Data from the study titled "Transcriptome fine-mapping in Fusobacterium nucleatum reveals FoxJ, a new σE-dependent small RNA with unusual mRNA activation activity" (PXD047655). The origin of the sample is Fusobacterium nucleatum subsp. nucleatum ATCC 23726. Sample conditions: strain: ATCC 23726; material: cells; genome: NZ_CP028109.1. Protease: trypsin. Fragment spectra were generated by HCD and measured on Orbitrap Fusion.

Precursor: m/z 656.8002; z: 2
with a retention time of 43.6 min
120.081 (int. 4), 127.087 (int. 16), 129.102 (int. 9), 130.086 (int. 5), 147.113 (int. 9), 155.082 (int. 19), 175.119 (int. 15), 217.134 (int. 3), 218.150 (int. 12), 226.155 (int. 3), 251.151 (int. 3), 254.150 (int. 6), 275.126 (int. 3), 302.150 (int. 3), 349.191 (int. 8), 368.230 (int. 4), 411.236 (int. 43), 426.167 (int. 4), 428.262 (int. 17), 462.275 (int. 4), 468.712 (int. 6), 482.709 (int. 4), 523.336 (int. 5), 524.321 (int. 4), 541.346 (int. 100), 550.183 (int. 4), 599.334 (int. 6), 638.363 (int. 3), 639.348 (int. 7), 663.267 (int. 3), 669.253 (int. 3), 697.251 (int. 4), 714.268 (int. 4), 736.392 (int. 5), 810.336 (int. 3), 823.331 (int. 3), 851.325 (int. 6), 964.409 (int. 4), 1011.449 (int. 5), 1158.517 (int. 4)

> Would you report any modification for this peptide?
Yes. Mods: carbamidomethylation on C4.

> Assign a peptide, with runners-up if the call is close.
GPFC(+57.02)DHHLMAK
Match probability: 99%

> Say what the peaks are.
y1 at 147.11, y2 at 218.15, y3 at 349.19, y4 at 462.28, y5 at 599.33, y6 at 736.39, y8 at 1011.45, y9 at 1158.52, b2 at 155.08, b3 at 302.15, b6 at 714.27, b7 at 851.33, b7^2+ at 426.17, b8 at 964.41, b8^2+ at 482.71, y1-H2O at 129.10, y1-NH3 at 130.09, a2 at 127.09, a7 at 823.33, internal C(+57.02)DHH at 550.18, F immonium at 120.08

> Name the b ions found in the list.
b2, b3, b6, b7 and b8.

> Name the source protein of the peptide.
Small ribosomal subunit protein uS19 (rpsS, Q8RIF9), residues 8 to 18.